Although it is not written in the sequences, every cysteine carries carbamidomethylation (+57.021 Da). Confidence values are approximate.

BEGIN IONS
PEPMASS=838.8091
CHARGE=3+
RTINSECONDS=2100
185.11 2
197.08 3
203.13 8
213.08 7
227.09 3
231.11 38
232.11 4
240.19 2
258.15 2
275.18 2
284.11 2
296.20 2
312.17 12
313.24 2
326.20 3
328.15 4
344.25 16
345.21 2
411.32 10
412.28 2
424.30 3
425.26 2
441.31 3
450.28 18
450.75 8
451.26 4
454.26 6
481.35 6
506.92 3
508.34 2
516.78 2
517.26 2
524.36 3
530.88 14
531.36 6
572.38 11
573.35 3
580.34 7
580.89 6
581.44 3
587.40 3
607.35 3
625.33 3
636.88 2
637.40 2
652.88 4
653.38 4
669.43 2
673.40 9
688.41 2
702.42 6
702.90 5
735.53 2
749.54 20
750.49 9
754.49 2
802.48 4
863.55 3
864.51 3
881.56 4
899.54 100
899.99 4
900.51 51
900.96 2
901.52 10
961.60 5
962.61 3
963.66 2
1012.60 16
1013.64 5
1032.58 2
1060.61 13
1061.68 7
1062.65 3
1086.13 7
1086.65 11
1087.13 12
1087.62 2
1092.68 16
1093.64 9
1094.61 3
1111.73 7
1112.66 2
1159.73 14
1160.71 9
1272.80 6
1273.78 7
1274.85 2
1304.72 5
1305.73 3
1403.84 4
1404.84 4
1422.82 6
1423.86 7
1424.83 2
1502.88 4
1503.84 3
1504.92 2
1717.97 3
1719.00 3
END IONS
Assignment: TEIPVEKPVVPDVVIPETPSIQK
Assignment confidence: near certain, 99%
Could also be: none close
Formula: C115H192N26O36; Monoisotopic mass: 2513.3993 Da; Precursor error: +2.5 ppm; Cleavages seen: 14 of 22; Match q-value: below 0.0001; From protein: Uncharacterized protein (Nmar_1522, A9A4W4); Taxon: Nitrosopumilus maritimus; Precursor neutral mass: 2513.405 Da
Marked peaks: a2+ = 203.13, b2-H2O+ = 213.08, b2+ = 231.11, y2-NH3+ = 258.15, y2+ = 275.18, b3-H2O+ = 326.20, b3+ = 344.25, b4+ = 441.31, y8++ = 450.28, y9++ = 506.92, y5+ = 572.38, y5+ 13C = 573.35, b12++ = 652.88, b6+ = 669.43, y6+ = 673.40, b13++ = 702.42, y7+ = 802.48, y8-H2O+ = 881.56, y8+ = 899.54, y9+ = 1012.60, y9+ 13C = 1013.64, y20++ = 1086.13, b10+ = 1092.68, b12+ = 1304.72, b12+ 13C = 1305.73, b13+ = 1403.84, y13-H2O+ = 1404.84, y13+ = 1422.82, y13+ 13C = 1423.86, b14+ = 1502.88, y16+ = 1717.97, y16+ 13C = 1719.00

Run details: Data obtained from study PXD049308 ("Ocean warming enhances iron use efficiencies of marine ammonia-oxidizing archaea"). This one is from Nitrosopumilus maritimus SCM1. Experimental condition: strain: SCM1; material: whole cells; medium: trace metal clean medium with 1 mM ammonia. The proteins had been digested by trypsin. Acquisition instrument: Orbitrap Fusion. Fragment m/z values are accurate only to about 0.5.